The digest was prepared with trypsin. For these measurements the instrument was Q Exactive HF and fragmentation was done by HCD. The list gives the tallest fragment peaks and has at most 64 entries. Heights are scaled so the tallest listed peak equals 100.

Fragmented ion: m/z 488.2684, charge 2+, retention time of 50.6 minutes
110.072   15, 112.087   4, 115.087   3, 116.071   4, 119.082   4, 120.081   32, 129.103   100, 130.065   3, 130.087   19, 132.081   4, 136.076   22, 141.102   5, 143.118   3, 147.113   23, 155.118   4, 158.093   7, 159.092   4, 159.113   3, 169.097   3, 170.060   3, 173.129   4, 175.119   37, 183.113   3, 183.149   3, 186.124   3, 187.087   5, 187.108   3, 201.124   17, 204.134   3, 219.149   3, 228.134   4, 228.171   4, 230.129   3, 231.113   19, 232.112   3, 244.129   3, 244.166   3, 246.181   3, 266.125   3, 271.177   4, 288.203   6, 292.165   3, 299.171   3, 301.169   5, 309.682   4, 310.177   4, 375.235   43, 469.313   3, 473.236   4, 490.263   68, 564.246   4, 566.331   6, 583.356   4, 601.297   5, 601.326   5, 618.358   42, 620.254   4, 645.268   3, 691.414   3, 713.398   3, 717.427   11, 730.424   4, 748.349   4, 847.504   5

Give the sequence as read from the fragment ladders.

Neutral precursor mass: 974.522 Da, from m/z 488.2684 at charge 2+.

From a start of water plus a proton (19.018), the y ions read from the C-terminal end:
y1 175.119: +156.101 = R
y2 288.203: +113.084 = L/I
y3 375.235: +87.032 = S
y4 490.263: +115.028 = D
y5 618.358: +128.095 = K
y6 717.427: +99.069 = V
Whole peptide (MH+) minus the last y ion: 258.10 = perhaps E + E

That gives [258.10 Da]VKDSLR; these steps do not settle the rest. Any L could be I.

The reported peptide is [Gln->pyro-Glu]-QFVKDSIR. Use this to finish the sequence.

The gap of 258.10 is [Gln->pyro-Glu]-QF, calculated 258.100.
Total: 974.519 Da calculated, 974.522 Da from the precursor.

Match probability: 0.99
Marked peaks: 112.087 imm. R-NH3 | 120.081 imm. F | 158.093 y(1)-NH3 | 173.129 internal SI-CO | 175.119 y(1) | 183.113 internal SI-H2O | 201.124 internal SI | 228.171 internal VK | 231.113 a(2) | 244.129 internal KD | 271.177 y(2)-NH3 | 288.203 y(2) | 301.169 y(5)-NH3(2+) | 309.682 y(5)(2+) | 375.235 y(3) | 473.236 y(4)-NH3 | 490.263 y(4) | 601.297 b(5) | 601.326 y(5)-NH3 | 618.358 y(5) | 717.427 y(6)
Looks chimeric with: KGVAINFVK, charge 2, m/z 488.30; its peaks: 147.113 y(1) | 186.124 b(2) | 246.181 y(2) | 469.313 b(5) | 583.356 b(6) | 691.414 y(6) | 730.424 b(7) | 847.504 y(8)